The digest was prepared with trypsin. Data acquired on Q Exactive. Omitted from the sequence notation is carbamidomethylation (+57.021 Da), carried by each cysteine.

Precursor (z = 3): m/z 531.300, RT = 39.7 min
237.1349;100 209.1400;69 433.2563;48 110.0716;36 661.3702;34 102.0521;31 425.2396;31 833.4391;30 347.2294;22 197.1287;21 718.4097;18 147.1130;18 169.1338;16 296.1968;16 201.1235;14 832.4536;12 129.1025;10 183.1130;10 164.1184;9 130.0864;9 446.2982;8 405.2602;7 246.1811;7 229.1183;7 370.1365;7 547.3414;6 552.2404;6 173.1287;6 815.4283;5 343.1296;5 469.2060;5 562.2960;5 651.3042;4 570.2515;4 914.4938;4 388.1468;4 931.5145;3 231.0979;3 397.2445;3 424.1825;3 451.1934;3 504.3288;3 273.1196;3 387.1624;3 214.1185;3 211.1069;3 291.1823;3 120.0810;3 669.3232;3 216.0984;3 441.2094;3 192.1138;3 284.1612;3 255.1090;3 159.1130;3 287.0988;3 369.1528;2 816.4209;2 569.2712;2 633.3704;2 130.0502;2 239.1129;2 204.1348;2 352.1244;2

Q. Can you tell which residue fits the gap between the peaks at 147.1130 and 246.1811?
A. The match is valine (V): gap 99.0681, residue mass 99.0684.

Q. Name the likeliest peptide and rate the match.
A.
1) HVPVVEVNGNTVTVK, very strong

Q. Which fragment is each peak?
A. 147.1130 y1, 246.1811 y2, 347.2294 y3, 446.2982 y4, 547.3414 y5, 718.4097 y7, 832.4536 y8, 237.1349 b2, 433.2563 b4, 661.3702 b6, 129.1025 y1-H2O, 130.0864 y1-NH3, 815.4283 y8-NH3, 914.4938 y9-NH3, 209.1400 a2, 405.2602 a4, 633.3704 a6, 169.1338 internal VP-CO, 173.1287 internal TV-CO, 183.1130 internal TV-H2O, 197.1287 internal VP, 201.1235 internal TV, 211.1069 internal VE-H2O, 214.1185 internal VN, 216.0984 internal NT, 229.1183 internal VE, 255.1090 internal GNT-H2O, 273.1196 internal GNT, 296.1968 internal VPV, 387.1624 internal NGNT, 425.2396 internal PVVE, 110.0716 immonium H

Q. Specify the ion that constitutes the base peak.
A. The signal at m/z 237.1349 corresponds to b2, namely the first 2 residues (HV), charge 1+.